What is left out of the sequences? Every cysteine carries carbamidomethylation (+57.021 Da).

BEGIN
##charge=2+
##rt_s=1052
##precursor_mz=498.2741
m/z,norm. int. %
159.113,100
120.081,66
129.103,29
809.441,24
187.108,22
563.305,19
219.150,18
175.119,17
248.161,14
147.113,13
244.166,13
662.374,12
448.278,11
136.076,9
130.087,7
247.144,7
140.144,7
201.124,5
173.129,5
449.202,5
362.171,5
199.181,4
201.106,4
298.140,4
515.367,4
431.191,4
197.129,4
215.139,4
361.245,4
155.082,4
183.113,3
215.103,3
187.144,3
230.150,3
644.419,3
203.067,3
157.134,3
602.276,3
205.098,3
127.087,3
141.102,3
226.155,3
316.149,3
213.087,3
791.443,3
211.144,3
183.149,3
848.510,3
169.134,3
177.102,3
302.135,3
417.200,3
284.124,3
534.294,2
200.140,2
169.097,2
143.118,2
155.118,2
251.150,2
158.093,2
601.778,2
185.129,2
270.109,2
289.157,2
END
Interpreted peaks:
immonium F: 120.08
y1-H2O: 129.10
y1-NH3: 130.09
y1: 147.11
a2: 159.11
b2-H2O: 169.10
SL-CO internal: 173.13
SL-H2O internal: 183.11
b2: 187.11
LT-CO internal: 187.14
LT-H2O internal: 197.13
SL internal: 201.12
DS internal: 203.07
VD internal: 215.10
LT internal: 215.14
VF-CO internal: 219.15
y2-H2O: 230.15
VF internal: 247.14
y2: 248.16
VDS-H2O internal: 284.12
DSL-H2O internal: 298.14
VDS internal: 302.14
DSL internal: 316.15
y3: 361.25
FVD internal: 362.17
DSLT internal: 417.20
y4: 448.28
FVDS internal: 449.20
y5: 563.31
y6: 662.37
y7: 809.44
Peptide: SVFVDSLTK (near certain)
Modified residues: none
Calculated monoisotopic mass: 994.5335 Da
Precursor mass error: +0.1 ppm
Share of listed intensity explained: 76%
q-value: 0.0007
Protein: Filamin-A (FLNA, P21333)
Protein positions: 2532-2540
Organism: Homo sapiens
Measured neutral mass: 994.534 Da
Stretches of unproven order: S1-V2

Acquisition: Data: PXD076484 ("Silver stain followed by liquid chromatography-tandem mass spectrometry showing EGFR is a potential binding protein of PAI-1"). Organism of origin: Homo sapiens. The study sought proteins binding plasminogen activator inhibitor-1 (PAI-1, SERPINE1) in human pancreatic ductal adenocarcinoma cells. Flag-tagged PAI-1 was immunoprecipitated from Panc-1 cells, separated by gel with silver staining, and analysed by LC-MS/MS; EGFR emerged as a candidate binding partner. Sample details: strain: Panc-1; material: pancreatic ductal adenocarcinoma cells; treatment: pull-down with bait Flag-PAI-1; extract: anti-Flag immunoprecipitate. Digestion protease: trypsin. Fragment spectra were generated by HCD and measured on Q Exactive Plus.